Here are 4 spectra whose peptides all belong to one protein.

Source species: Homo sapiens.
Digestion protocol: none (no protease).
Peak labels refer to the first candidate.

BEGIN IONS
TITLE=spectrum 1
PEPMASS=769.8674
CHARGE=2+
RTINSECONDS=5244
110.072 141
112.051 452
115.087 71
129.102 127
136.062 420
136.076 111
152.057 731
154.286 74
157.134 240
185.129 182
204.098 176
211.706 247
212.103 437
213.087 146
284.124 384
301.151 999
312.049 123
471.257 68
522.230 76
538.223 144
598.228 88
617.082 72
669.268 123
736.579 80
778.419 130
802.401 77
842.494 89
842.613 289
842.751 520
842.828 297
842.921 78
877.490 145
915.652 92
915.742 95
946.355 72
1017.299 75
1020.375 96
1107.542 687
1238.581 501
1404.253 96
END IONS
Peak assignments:
Imm-H: 110.07
a2: 157.13
b2: 185.13
y2: 204.10
internal PN: 212.10
y3-NH3: 284.12
y3: 301.15
b5: 471.26
b8: 778.42
b9: 877.49
b11: 1107.54
b12: 1238.58
Peptide call: ALTNAVAHVDDMPNA (almost certain)

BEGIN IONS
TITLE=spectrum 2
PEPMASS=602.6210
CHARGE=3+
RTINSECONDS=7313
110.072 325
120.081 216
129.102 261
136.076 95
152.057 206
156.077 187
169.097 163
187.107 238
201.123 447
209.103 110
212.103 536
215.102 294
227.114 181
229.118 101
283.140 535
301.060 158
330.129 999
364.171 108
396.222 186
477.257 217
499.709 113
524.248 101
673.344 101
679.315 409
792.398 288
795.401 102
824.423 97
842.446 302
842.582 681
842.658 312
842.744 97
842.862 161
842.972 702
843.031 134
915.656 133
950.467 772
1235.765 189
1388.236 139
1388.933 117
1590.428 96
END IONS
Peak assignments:
Imm-H: 110.07
y1: 156.08
a2: 187.11
y2-H2O: 209.10
b2: 215.10
y2: 227.11
internal PNA: 283.14
b3: 330.13
y3: 364.17
internal PNAL: 396.22
y4: 477.26
y13++: 673.34
y6: 679.32
y7: 792.40
y9: 950.47
Peptide call: VDDMPNALSALSDLHAH (almost certain)

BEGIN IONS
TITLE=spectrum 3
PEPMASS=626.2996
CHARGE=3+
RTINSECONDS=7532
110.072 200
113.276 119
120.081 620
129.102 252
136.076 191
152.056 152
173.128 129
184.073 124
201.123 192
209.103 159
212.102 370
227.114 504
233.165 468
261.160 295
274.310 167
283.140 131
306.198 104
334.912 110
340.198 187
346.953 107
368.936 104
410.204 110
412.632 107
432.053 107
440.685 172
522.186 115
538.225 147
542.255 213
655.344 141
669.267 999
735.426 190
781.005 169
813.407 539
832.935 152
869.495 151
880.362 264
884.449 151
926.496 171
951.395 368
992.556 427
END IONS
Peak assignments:
Imm-H: 110.07
internal LS-CO: 173.13
internal LS: 201.12
b2: 209.10
b4++: 212.10
y2: 227.11
internal PNA: 283.14
y3: 340.20
b8++: 440.69
b5: 538.23
y5: 542.26
y6: 655.34
b6: 669.27
y8: 813.41
b8: 880.36
y9: 926.50
b9: 951.40
Peptide call: AHVDDMPNALSALSDLHA (almost certain)

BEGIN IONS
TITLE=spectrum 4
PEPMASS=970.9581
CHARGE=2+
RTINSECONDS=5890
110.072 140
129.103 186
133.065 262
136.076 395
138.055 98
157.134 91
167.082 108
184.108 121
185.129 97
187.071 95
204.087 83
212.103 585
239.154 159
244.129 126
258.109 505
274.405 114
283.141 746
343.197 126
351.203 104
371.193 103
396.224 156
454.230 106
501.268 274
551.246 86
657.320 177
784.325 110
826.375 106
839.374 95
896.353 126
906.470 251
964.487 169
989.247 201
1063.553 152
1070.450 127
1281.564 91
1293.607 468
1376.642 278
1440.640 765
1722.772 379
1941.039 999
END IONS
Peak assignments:
Imm-H: 110.07
b2: 187.07
b3: 258.11
internal PNA: 283.14
a4: 343.20
b4: 371.19
internal PNAL: 396.22
b5-H2O: 454.23
y5: 501.27
b7: 657.32
b16++: 826.38
b10: 964.49
b11: 1063.55
b13: 1293.61
b14-CH4SO: 1376.64
b14: 1440.64
b17: 1722.77
Peptide call: ADALTNAVAHVDDM[Oxidation]PNALS (almost certain)

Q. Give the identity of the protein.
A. Hemoglobin subunit alpha (HBA1, P69905).

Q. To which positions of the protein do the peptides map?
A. ADALTNAVAHVDDMPNALS (64-82), ALTNAVAHVDDMPNA (66-80), AHVDDMPNALSALSDLHA (72-89), VDDMPNALSALSDLHAH (74-90).

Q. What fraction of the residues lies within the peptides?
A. 27 of its 142 residues (19%).